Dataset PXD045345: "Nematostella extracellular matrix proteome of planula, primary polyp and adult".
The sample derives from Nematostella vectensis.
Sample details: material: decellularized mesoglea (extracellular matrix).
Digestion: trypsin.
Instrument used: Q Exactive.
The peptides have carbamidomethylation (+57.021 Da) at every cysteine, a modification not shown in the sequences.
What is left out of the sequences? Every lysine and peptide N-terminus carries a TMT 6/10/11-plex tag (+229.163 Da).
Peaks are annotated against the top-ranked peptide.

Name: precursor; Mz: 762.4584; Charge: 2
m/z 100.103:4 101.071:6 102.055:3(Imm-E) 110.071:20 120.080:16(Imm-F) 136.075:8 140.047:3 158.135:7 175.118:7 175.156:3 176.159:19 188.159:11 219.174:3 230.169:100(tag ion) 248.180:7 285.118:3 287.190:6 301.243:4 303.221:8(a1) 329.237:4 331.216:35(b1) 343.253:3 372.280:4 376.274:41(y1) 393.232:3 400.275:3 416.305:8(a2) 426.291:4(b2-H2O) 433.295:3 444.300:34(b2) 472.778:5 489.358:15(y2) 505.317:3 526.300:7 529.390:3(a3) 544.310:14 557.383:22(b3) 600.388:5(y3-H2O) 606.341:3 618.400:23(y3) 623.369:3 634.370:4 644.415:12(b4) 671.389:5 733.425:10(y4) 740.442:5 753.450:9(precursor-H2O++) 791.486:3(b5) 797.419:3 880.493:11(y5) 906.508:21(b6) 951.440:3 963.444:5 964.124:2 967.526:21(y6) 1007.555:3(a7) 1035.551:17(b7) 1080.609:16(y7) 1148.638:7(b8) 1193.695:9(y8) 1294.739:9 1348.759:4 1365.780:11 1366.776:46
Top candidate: TILSFDEIK - very strong, 99%
Modifications: only the fixed ones
Theoretical neutral mass: 1522.9012 Da
Precursor mass error: +0.7 ppm
Matched intensity: 64%
Bond coverage: 8 of 8
Residues whose order the peaks leave open: none